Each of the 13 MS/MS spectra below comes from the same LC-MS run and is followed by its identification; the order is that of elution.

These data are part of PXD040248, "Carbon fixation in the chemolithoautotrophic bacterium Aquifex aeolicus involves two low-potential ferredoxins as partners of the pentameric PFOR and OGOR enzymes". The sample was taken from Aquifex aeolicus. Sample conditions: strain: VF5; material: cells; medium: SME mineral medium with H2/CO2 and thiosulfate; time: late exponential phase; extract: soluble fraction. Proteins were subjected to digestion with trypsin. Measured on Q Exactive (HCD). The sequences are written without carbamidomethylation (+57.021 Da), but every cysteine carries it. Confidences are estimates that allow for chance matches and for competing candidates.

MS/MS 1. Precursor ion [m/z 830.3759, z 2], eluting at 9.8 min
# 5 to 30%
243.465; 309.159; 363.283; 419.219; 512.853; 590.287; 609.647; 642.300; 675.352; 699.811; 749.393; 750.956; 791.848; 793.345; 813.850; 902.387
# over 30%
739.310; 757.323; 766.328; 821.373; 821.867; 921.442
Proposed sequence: GGHSREDYPQRDDK
Confidence in the match: highly likely, 90%
Bond coverage: 4 of 13
Protein match: Succinate dehydrogenase flavoprotein subunit (frdA, O66855)
Stretches of unproven order: G1-D7, Y8-R11
Ion assignments: b11^2 642.300 | b12^2 699.811 | b7 739.310 | b13^2 757.323 | y13-NH3^2 793.345 | precursor-H2O^2 821.373 | precursor-NH3^2 821.867 | y7 921.442

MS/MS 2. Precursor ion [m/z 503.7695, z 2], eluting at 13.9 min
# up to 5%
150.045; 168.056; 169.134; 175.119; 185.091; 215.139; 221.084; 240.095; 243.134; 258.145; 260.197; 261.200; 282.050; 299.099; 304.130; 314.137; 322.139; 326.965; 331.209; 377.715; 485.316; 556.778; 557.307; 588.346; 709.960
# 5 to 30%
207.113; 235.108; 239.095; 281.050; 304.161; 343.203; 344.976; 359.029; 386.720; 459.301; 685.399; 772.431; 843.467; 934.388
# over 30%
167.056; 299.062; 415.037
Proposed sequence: YASPEGVRK
Confidence in the match: almost certain, 99%
Bond coverage: 5 of 8
Protein match: Transketolase (tkt, O67642)
Stretches of unproven order: G6-K9
Ion assignments: a2 207.113 | b2 235.108 | b3-H2O 304.130 | b3 322.139 | y6^2 343.203 | y7-H2O^2 377.715 | y7^2 386.720 | y4 459.301 | y5 588.346 | y6 685.399 | y7 772.431 | y8 843.467

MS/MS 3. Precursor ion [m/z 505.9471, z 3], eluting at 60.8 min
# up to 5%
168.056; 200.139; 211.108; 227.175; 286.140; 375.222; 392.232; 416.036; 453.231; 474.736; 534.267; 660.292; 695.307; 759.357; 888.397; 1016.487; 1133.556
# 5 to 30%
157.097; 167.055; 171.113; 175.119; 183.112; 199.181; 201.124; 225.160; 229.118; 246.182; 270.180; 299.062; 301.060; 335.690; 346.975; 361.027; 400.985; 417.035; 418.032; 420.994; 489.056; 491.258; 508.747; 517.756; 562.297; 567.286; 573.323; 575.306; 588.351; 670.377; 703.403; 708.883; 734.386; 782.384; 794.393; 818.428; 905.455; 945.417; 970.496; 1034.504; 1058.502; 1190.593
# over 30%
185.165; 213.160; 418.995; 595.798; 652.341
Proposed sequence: VIIGVESDKAEEVK
Confidence in the match: almost certain, 99%
Bond coverage: 11 of 13
Protein match: Phosphoribosylformylglycinamidine synthase subunit PurL (purL, O67691)
Stretches of unproven order: A10-E11, V13-K14
Ion assignments: GV internal 157.097 | IG internal 171.113 | a2 185.165 | II-CO internal 199.181 | KA internal 200.139 | VE-CO internal 201.124 | VE-H2O internal 211.108 | b2 213.160 | II internal 227.175 | VE internal 229.118 | y2 246.182 | IGV internal 270.180 | GVE internal 286.140 | y3 375.222 | y8^2 453.231 | y9-H2O^2 508.747 | y9^2 517.756 | b11-H2O^2 562.297 | y10^2 567.286 | y5 575.306 | y11^2 595.798 | y12^2 652.341 | y6 703.403 | y13^2 708.883 | y7 818.428 | y8 905.455 | y9-H2O 1016.487 | y9 1034.504 | y10 1133.556 | y11 1190.593

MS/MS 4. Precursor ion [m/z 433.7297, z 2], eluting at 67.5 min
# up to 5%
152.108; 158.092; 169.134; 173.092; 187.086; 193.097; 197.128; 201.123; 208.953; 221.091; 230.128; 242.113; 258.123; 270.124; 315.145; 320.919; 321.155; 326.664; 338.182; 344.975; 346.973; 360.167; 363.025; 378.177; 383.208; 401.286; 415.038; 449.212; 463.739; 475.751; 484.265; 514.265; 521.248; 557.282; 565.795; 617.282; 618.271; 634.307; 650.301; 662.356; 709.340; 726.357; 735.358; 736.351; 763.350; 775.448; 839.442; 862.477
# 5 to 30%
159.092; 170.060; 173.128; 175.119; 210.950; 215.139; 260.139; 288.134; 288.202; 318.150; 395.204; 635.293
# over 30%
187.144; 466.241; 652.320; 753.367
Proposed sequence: ITWAGYR
Confidence in the match: almost certain, 99%
Bond coverage: 6 of 6
Protein match: Inosine-5'-monophosphate dehydrogenase (guaB, O67820)
Stretches of unproven order: none
Ion assignments: y1-NH3 158.092 | W immonium 159.092 | y1 175.119 | a2 187.144 | GY-CO internal 193.097 | b2-H2O 197.128 | b2 215.139 | GY internal 221.091 | WA-CO internal 230.128 | WA internal 258.123 | TW-CO internal 260.139 | TW-H2O internal 270.124 | TW internal 288.134 | WAG internal 315.145 | y5-NH3^2 318.150 | y2-NH3 321.155 | y5^2 326.664 | y2 338.182 | y3-NH3 378.177 | b3-H2O 383.208 | y3 395.204 | y4-NH3 449.212 | y4 466.241 | y5-NH3 635.293 | y5 652.320 | y6-H2O 735.358 | y6 753.367

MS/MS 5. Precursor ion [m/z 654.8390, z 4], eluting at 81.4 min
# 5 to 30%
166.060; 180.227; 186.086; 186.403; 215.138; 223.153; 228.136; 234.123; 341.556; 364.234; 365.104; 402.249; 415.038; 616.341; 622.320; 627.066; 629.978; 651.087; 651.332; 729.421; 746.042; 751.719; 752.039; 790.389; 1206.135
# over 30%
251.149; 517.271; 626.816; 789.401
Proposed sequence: LHIEEDAGKNIHEGDKTLVDLNR
Confidence in the match: highly likely, 90%
Bond coverage: 7 of 22
Protein match: Aspartyl/glutamyl-tRNA(Asn/Gln) amidotransferase subunit B (gatB, O66766)
Stretches of unproven order: L1-H2, D6-T17, L21-R23
Ion assignments: TL internal 215.138 | a2 223.153 | NI internal 228.136 | b2 251.149 | b3 364.234 | y3 402.249 | y4 517.271 | y5 616.341 | b5 622.320 | b17^3 629.978 | y6 729.421 | y21^3 789.401

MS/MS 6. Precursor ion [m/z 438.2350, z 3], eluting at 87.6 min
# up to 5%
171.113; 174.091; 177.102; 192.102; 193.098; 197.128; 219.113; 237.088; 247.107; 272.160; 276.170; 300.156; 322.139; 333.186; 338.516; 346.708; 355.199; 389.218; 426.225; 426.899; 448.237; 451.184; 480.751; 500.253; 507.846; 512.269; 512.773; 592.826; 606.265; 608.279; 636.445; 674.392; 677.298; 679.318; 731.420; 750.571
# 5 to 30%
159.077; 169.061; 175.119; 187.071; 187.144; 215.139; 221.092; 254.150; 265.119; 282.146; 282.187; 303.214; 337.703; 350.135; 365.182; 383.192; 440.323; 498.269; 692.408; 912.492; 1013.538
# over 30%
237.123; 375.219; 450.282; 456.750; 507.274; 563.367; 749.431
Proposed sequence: EGITYGEIFKR
Confidence in the match: almost certain, 99%
Bond coverage: 9 of 10
Protein match: Glycine--tRNA ligase alpha subunit (glyQ, O67081)
Stretches of unproven order: E1-G2
Ion assignments: a2 159.077 | b2-H2O 169.061 | GI internal 171.113 | y1 175.119 | b2 187.071 | IT-CO internal 187.144 | YG-CO internal 193.098 | IT-H2O internal 197.128 | IT internal 215.139 | YG internal 221.092 | TY-CO internal 237.123 | TY-H2O internal 247.107 | TY internal 265.119 | a3 272.160 | FK internal 276.170 | b3-H2O 282.146 | y4^2 282.187 | b3 300.156 | y2 303.214 | TYG internal 322.139 | y5-H2O^2 337.703 | y8^3 338.516 | y5^2 346.708 | YGE internal 350.135 | y6^2 375.219 | b4-H2O 383.192 | y7-NH3^2 448.237 | y3 450.282 | TYGE internal 451.184 | y7^2 456.750 | y8-H2O^2 498.269 | y8^2 507.274 | y4 563.367 | y5-H2O 674.392 | y5 692.408 | y6-H2O 731.420 | y6 749.431 | y7 912.492 | y8 1013.538

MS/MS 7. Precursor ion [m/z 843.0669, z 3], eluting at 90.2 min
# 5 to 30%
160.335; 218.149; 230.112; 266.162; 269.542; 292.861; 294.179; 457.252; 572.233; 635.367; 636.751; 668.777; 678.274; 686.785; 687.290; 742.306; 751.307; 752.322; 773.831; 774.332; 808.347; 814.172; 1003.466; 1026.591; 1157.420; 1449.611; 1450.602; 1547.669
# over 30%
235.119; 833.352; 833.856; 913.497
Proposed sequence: HKDLEEM[+15.9949]EDETQLPQLEVEAK
Confidence in the match: highly likely, 90%
Bond coverage: 7 of 20
Protein match: Succinate--CoA ligase [ADP-forming] subunit beta (sucC, O67546)
Stretches of unproven order: H1-K2, D3-D9, P14-E19, A20-K21
Ion assignments: y2 218.149 | b2 266.162 | y8^2 457.252 | b9^2 572.233 | b10^2 636.751 | b11-H2O^2 678.274 | b11^2 687.290 | b12-H2O^2 742.306 | b12^2 751.307 | y8 913.497 | y9 1026.591

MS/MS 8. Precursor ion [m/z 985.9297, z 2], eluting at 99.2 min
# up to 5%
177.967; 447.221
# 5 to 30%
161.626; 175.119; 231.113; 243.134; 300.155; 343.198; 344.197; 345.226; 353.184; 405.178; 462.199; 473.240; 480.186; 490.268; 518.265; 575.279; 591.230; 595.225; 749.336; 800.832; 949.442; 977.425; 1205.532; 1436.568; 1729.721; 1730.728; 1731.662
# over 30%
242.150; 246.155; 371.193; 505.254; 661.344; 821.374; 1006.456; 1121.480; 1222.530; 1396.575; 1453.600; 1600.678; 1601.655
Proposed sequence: AGIEFGCTDGQCGVCIAR
Confidence in the match: highly likely, 90%
Bond coverage: 6 of 17
Protein match: (2Fe-2S)-binding protein (ENJ61_05840, A0A7C5Q3C7)
Stretches of unproven order: A1-I3, C7-I16
Ion assignments: y1 175.119 | b3 242.150 | IE internal 243.134 | y2 246.155 | GIE internal 300.155 | a4 343.198 | b4-H2O 353.184 | b4 371.193 | GIEF internal 447.221 | a5 490.268 | b5 518.265 | b6 575.279 | y14^2 800.832 | precursor-NH3^2 977.425 | y12 1396.575 | y13-NH3 1436.568 | y13 1453.600 | y14 1600.678 | y15 1729.721 | y15 iso1 1730.728

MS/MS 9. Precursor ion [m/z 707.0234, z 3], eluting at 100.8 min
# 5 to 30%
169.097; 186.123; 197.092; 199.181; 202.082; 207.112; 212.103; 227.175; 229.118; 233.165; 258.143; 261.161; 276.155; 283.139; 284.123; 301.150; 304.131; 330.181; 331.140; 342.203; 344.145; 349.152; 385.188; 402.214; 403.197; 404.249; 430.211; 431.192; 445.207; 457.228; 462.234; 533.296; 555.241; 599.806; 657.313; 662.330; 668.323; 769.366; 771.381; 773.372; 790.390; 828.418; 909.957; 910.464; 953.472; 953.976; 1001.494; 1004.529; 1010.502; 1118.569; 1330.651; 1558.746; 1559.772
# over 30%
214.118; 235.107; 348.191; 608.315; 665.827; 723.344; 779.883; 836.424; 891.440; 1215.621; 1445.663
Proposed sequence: VNSFLLDDPNLTQEEKEK
Confidence in the match: almost certain, 99%
Bond coverage: 16 of 17
Protein match: Gluconokinase (aq_288, O66641)
Stretches of unproven order: E17-K18
Ion assignments: a2 186.123 | b2-NH3 197.092 | LL-CO internal 199.181 | NS internal 202.082 | SF-CO internal 207.112 | PN internal 212.103 | b2 214.118 | LL internal 227.175 | LD internal 229.118 | FL-CO internal 233.165 | SF internal 235.107 | y2-H2O 258.143 | FL internal 261.161 | y2 276.155 | b3-H2O 283.139 | b3-NH3 284.123 | b3 301.150 | SFL-H2O internal 330.181 | NSF-H2O internal 331.140 | LLD internal 342.203 | LDD internal 344.145 | SFL internal 348.191 | NSF internal 349.152 | y3 404.249 | b4-H2O 430.211 | b4-NH3 431.192 | LLDD internal 457.228 | NSFL internal 462.234 | y4 533.296 | y10-NH3^2 599.806 | y10^2 608.315 | y11-NH3^2 657.313 | y5 662.330 | y11^2 665.827 | y12^2 723.344 | y6-NH3 773.372 | y13^2 779.883 | y6 790.390 | y14^2 836.424 | y7 891.440 | y15^2 909.957 | y15^2 iso1 910.464 | y16^2 953.472 | y16^2 iso1 953.976 | b9 1001.494 | y8 1004.529 | y17^2 1010.502 | y9 1118.569 | y10 1215.621 | y11 1330.651 | y12 1445.663 | y13 1558.746

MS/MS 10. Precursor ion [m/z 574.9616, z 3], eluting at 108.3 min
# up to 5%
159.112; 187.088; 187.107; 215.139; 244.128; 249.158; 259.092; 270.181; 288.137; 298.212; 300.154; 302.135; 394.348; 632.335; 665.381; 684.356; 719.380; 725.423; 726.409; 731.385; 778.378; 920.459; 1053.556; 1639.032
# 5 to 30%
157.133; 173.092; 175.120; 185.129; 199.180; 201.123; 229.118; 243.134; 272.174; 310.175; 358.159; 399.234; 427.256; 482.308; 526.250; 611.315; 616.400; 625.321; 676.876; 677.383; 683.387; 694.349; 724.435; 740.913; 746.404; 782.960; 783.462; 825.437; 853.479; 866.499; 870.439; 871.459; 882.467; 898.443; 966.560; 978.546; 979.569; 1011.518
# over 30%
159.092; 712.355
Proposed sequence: RELPDTWISVDTYK
Confidence in the match: almost certain, 99%
Bond coverage: 8 of 13
Protein match: Dihydropteroate synthase (folP, O67448)
Stretches of unproven order: R1-L3, P4-D5, D11-T12, Y13-K14
Ion assignments: W immonium 159.092 | SV-CO internal 159.112 | SV internal 187.107 | IS internal 201.123 | EL-CO internal 215.139 | EL internal 243.134 | SVD internal 302.135 | y2 310.175 | b3 399.234 | y4 526.250 | b5 611.315 | y5 625.321 | b6-H2O 694.349 | b6 712.355 | y7 825.437 | b7 898.443 | b8 1011.518

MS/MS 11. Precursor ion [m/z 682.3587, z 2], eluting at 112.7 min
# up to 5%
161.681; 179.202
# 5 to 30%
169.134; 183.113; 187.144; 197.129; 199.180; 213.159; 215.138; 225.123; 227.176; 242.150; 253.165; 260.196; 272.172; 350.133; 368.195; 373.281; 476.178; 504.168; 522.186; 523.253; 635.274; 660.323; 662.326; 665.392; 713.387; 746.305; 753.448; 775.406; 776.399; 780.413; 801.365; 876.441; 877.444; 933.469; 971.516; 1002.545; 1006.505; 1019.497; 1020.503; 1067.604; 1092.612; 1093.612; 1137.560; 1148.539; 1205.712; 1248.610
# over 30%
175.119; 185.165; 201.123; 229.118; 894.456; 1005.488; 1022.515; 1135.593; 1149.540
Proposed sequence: DIIQNDYEIIK
Confidence in the match: almost certain, 99%
Bond coverage: 7 of 10
Protein match: Serine aminopeptidase S33 domain-containing protein (aq_1571, O67515)
Stretches of unproven order: D1-I2, Y7-E8, I10-K11
Ion assignments: II-CO internal 199.180 | a2 201.123 | II internal 227.176 | b2 229.118 | IQ internal 242.150 | y2 260.196 | y3 373.281 | NDYE internal 522.186 | y5 665.392 | y6 780.413 | y7-H2O 876.441 | y7 894.456 | y8-NH3 1005.488 | y8 1022.515 | y9 1135.593

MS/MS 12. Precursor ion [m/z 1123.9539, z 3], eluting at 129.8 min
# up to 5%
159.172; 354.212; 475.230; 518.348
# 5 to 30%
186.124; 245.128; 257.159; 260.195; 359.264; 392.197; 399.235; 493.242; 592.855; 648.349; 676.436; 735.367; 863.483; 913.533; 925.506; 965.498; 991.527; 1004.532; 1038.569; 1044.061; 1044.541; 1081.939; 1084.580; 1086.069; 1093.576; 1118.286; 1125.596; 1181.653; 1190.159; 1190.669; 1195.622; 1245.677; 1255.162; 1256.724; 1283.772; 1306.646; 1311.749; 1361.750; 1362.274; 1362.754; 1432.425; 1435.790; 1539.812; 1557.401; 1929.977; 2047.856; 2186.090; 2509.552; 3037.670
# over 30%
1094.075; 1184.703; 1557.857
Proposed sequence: AGKPFFTIEPEIVDKDGNKVPPNTVGFLVIK
Confidence in the match: highly likely, 90%
Bond coverage: 10 of 30
Protein match: Propionate--CoA ligase (acs, O67872)
Stretches of unproven order: A1-K3, T7-E9, P10-D14, K15-K19, P21-V25, G26-L28, I30-K31
Ion assignments: GK internal 186.124 | PF internal 245.128 | b3 257.159 | y2 260.195 | b4 354.212 | y3 359.264 | PFF internal 392.197 | GNKV internal 399.235 | PFFT internal 493.242 | y11^2 592.855 | b6 648.349 | y6 676.436 | PFFTIE internal 735.367 | y17^2 913.533 | b9 991.527 | y28^3 1038.569 | b20-H2O^2 1084.580 | b20^2 1093.576 | b20^2 iso1 1094.075 | precursor-NH3^3 1118.286 | y22-NH3^2 1181.653 | y11 1184.703 | y22^2 1190.159 | y22^2 iso1 1190.669 | y23-H2O^2 1245.677 | y12 1283.772 | y25^2 1361.750

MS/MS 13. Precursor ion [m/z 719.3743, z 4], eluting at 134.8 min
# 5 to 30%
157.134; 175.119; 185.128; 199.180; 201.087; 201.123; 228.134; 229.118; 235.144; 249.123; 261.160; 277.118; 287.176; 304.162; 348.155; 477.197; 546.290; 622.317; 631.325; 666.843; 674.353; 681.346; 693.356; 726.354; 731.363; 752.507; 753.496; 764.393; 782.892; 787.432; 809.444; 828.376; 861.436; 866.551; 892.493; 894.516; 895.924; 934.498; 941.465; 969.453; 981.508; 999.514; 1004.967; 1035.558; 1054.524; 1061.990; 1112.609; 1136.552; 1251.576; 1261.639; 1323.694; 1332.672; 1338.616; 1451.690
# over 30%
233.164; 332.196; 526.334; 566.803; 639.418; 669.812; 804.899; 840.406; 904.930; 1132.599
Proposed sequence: KNGLIIINAEEDLLSDEDKAFLEER
Confidence in the match: almost certain, 99%
Bond coverage: 18 of 24
Protein match: Ferredoxin oxidoreductase gamma subunit (forG1, O67256)
Stretches of unproven order: K1-I5, E17-D18, L22-E23
Ion assignments: y1 175.119 | AE internal 201.087 | LS internal 201.123 | IN internal 228.134 | DL internal 229.118 | FL-CO internal 233.164 | FL internal 261.160 | y2 304.162 | AFL internal 332.196 | b5 526.334 | y4 546.290 | b6 639.418 | y11^2 669.812 | y5 693.356 | y12^2 726.354 | b7 752.507 | y6 764.393 | y13^2 782.892 | y14^2 840.406 | b8 866.551 | y7 892.493 | y15-H2O^2 895.924 | y15^2 904.930 | y16^2 969.453 | y17^2 1004.967 | y18^2 1061.990 | y9 1136.552 | y10 1251.576 | y11 1338.616 | y12 1451.690